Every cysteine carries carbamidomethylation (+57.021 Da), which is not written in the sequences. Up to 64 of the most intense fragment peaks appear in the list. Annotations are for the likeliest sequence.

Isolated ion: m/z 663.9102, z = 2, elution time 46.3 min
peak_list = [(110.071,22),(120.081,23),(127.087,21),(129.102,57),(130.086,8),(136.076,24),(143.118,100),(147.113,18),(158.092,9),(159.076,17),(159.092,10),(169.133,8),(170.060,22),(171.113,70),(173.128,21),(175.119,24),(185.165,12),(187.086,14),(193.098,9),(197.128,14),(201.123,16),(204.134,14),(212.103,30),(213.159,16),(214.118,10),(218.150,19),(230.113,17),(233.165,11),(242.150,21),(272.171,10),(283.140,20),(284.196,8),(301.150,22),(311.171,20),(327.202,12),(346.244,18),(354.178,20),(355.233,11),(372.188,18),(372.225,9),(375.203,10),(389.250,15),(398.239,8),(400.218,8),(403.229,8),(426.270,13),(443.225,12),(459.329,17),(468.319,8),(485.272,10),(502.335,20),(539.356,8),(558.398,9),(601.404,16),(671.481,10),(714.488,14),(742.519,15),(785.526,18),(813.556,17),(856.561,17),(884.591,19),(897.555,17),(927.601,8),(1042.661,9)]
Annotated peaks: 129.102 -> y1-H2O, 212.103 -> internal-ASA-H2O, 301.150 -> internal-ASAA, 354.178 -> b4-H2O, 218.150 -> y2, 884.591 -> y9, 147.113 -> y1, 372.188 -> b4, 346.244 -> y3, 459.329 -> y4, 813.556 -> y8, 230.113 -> internal-ASA, 201.123 -> y2-NH3, 742.519 -> y7, 327.202 -> internal-AAAL, 443.225 -> b5, 355.233 -> internal-AALV, 671.481 -> y6, 214.118 -> b2, 558.398 -> y5, 1042.661 -> y11, 130.086 -> y1-NH3, 284.196 -> internal-ALV
Possible sequences:
1. [Carbamyl]-AVASAAAALVLKAK (confident)
Modified residues: carbamylation on the N-terminus
Chemical formula: C59H107N17O17
Cleavages seen: 12 of 13
Measured neutral mass: 1325.806 Da
Residues whose order the peaks leave open: A1-V2

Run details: The sample was prepared from Homo sapiens. Recorded for this sample: clinical group: histologically normal; time: adult; material: CD4+ T cells; extract: SDS-PAGE gel protein fractionation; method: gel fractionation, LTQ Orbitrap Velos; fraction: 39. Protease for the digest: trypsin. Fragmented using HCD.